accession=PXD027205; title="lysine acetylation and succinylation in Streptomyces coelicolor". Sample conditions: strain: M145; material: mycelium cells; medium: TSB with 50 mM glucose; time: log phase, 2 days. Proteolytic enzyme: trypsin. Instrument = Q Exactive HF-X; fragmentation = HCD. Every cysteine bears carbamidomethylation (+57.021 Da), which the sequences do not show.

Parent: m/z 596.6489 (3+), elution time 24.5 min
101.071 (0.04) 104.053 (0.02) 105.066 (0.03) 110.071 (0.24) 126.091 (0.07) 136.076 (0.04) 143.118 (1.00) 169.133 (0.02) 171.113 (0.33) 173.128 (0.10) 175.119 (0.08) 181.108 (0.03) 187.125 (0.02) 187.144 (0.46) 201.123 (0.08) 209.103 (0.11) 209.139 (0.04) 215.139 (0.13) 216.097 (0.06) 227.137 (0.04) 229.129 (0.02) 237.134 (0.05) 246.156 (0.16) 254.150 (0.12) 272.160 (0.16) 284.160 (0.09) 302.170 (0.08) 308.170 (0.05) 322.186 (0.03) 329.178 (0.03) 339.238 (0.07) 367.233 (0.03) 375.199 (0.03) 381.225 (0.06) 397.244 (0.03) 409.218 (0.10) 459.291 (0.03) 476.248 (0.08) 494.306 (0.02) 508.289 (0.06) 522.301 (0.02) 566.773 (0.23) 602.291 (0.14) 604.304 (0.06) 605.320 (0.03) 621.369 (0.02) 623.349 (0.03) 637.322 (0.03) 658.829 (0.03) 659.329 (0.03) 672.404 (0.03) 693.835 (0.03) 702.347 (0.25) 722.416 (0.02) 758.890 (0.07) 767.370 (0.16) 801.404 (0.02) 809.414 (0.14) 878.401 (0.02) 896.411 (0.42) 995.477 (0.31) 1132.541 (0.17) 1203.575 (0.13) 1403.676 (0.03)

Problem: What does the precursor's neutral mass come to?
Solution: 1786.925 Da, calculated as (m/z − 1.00728) × 3.

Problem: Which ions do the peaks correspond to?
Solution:
a2+ 143.118
internal IT-CO 187.144
y7+ 896.411
b2+ 171.113
y8+ 995.477
y12++ 702.347
imm. H 110.071
y9++ 566.773
y9+ 1132.541
y6+ 767.370
b3+ 272.160
y2+ 246.156
y10++ 602.291
y14++ 809.414
internal IT 215.139
y10+ 1203.575
b3-H2O+ 254.150
internal AH 209.103
internal SIAH 409.218
internal IS-CO 173.128
internal TIS-H2O 284.160
internal TIS 302.170
internal IS 201.123
y1+ 175.119
y4+ 476.248
y13++ 758.890
y5+ 604.304
internal HV 237.134
internal AHV 308.170
imm. Q 101.071
internal HV-CO 209.139
imm. Y 136.076
y11++ isotope 659.329
internal IAH 322.186
b4-H2O+ 367.233
internal AH-CO 181.108
y12-NH3++ 693.835
y11++ 658.829
y3+ 375.199
y2-NH3+ 229.129
y7-H2O+ 878.401

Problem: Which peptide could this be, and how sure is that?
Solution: GITISIAHVEYQTEAR (near certain)